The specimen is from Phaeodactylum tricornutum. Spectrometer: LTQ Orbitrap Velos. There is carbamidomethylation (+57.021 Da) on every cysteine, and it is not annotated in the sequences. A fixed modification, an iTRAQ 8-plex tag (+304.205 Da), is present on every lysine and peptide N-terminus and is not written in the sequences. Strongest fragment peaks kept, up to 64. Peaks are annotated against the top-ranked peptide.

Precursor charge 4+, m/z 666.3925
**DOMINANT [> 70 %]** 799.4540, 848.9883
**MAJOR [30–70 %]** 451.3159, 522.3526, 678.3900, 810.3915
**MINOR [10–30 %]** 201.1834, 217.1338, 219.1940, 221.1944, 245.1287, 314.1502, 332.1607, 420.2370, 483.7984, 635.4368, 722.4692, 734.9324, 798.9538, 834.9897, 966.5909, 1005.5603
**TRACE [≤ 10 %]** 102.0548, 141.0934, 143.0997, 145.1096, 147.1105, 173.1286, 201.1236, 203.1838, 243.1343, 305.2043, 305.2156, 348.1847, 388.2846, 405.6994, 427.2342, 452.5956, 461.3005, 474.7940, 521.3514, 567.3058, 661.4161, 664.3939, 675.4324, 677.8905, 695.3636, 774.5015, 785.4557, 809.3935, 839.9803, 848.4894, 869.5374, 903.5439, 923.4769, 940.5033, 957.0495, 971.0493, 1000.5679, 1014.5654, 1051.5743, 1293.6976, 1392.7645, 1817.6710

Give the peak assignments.
451.3159 (y1 +K); 522.3526 (y2 +A); 635.4368 (y3 +L); 722.4692 (y4 +S); 869.5374 (y5 +F); 966.5909 (y6 +P); 483.7984 (y6^2); 420.2370 (b1 +D); 567.3058 (b2 +F); 695.3636 (b3 +Q); 810.3915 (b4 +D); 923.4769 (b5 +I); 678.3900 (b6^2 +K); 734.9324 (b7^2 +L); 799.4540 (b8^2 +E); 848.9883 (b9^2 +V); 971.0493 (b11^2 +PF); 1014.5654 (b12^2 +S); 474.7940 (y6-H2O^2); 839.9803 (b9-H2O^2); 1005.5603 (b12-H2O^2); 173.1286 (internal-SL-CO); 201.1236 (internal-SL); 217.1338 (internal-PF-CO); 243.1343 (internal-LE); 245.1287 (internal-PF); 314.1502 (internal-PFS-H2O); 332.1607 (internal-PFS); 348.1847 (internal-FSL); 661.4161 (internal-DIK); 675.4324 (internal-KLE); 774.5015 (internal-DIKL); 102.0548 (E immonium); 305.2156 (cleaved tag)

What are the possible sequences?
DFQDIKLEVPFSLAK
ID confidence: 99%

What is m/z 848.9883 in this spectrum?
m/z 848.9883 corresponds to b9^2, i.e. the first 9 residues (DFQDIKLEV), charge 2+.

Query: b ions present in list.
b1, b2, b3, b4, b5, b6, b7, b8, b9, b11 and b12.

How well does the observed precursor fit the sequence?
The theoretical m/z is 666.3950, which gives an error of -3.8 ppm.

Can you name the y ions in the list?
y1, y2, y3, y4, y5 and y6.